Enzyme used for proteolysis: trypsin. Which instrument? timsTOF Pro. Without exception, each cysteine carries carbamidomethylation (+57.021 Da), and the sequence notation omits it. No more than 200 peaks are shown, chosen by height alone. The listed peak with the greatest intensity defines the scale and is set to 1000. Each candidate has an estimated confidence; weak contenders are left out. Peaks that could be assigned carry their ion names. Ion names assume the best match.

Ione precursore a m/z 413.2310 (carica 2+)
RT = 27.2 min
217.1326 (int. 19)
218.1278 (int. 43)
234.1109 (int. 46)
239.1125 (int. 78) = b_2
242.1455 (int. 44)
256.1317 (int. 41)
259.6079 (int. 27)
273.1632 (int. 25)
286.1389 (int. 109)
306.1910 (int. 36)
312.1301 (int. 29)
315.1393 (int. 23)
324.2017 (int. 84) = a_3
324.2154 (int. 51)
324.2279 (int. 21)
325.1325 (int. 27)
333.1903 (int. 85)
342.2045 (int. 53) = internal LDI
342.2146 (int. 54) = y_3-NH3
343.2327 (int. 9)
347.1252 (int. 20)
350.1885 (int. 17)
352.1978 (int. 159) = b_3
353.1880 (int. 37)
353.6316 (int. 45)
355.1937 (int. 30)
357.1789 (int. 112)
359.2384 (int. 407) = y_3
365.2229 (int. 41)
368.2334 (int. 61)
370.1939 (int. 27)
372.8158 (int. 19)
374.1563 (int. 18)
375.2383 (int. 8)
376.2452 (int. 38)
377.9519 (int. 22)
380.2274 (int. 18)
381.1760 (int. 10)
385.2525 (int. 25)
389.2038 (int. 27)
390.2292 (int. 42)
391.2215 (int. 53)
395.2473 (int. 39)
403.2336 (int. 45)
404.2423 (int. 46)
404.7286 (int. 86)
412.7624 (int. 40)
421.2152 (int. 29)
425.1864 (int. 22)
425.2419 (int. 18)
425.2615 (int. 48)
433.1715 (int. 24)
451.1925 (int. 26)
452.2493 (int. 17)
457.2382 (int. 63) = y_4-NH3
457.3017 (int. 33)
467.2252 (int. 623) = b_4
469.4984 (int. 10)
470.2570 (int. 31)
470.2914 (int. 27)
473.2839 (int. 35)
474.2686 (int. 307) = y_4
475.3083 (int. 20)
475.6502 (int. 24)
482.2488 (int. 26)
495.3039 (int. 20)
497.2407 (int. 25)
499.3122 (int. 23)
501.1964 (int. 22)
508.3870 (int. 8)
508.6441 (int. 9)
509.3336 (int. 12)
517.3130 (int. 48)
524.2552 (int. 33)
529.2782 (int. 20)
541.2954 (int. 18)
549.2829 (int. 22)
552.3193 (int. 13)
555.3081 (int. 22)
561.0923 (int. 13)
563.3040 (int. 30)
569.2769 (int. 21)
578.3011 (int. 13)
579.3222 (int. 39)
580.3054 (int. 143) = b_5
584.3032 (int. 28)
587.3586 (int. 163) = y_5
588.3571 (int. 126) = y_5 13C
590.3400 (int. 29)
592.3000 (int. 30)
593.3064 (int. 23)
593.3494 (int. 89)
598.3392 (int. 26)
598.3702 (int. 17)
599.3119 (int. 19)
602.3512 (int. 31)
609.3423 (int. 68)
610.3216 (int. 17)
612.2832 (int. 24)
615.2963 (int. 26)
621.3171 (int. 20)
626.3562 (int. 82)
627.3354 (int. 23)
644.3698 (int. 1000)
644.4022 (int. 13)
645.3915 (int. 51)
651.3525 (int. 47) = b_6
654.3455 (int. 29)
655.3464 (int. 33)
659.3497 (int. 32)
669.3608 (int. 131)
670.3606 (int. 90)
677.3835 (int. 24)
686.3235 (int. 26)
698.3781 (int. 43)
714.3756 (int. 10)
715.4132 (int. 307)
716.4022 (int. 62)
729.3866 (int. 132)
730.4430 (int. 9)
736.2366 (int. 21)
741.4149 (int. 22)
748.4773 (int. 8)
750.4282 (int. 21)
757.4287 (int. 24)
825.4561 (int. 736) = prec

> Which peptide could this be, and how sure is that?
THLDIAR
Est. probability: 0.90